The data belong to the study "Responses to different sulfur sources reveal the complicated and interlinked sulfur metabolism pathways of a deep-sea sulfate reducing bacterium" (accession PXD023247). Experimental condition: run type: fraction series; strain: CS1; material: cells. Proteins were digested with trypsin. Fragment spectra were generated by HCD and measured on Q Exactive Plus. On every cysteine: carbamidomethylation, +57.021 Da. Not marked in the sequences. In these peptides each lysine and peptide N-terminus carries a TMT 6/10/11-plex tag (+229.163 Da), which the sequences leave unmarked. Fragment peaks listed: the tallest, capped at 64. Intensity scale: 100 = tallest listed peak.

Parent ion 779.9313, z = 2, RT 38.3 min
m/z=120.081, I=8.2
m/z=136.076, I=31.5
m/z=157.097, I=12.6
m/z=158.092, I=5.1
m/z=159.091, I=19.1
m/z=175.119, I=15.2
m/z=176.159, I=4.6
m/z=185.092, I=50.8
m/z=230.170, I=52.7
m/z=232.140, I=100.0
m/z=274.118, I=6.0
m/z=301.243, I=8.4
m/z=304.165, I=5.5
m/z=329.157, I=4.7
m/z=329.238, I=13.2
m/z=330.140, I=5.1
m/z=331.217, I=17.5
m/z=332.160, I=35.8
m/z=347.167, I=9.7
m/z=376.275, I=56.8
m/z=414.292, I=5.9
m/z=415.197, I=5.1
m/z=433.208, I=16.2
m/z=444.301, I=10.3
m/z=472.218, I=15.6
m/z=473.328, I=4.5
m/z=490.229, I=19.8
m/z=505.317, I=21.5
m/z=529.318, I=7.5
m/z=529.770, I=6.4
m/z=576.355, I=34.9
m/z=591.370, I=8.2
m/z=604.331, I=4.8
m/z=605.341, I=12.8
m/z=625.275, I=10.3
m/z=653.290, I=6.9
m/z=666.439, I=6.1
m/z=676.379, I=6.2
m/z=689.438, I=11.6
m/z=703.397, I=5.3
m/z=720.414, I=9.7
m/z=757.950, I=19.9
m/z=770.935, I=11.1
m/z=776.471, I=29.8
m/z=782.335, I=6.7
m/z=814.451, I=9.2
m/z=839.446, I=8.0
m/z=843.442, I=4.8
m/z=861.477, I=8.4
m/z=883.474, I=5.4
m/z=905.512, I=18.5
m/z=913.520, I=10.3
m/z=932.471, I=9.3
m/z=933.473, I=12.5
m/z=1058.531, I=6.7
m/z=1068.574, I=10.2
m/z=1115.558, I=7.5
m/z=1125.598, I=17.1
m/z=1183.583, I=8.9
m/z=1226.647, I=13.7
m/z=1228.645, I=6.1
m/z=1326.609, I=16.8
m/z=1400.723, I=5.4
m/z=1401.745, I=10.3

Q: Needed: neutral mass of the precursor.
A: 1557.848 Da, i.e. (m/z − 1.00728) × 2.

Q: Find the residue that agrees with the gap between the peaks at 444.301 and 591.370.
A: That is a gap of 147.069, so it matches phenylalanine (F) (residue mass 147.068).

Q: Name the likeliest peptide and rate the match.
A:
* TIFEYAGGDK (99%)

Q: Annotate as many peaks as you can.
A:
| m/z | ion |
|---|---|
| 376.275 | y1 |
| 230.170 | cleaved tag |
| 136.076 | imm Y |
| 331.217 | b1 |
| 605.341 | y4 |
| 444.301 | b2 |
| 720.414 | b4 |
| 1183.583 | b9 |
| 591.370 | b3 |
| 120.081 | imm F |
| 839.446 | y6 |
| 1115.558 | y8 |
| 676.379 | y5 |
| 1228.645 | y9 |
| 883.474 | b5 |

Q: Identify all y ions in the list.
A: y1, y4, y5, y6, y8 and y9.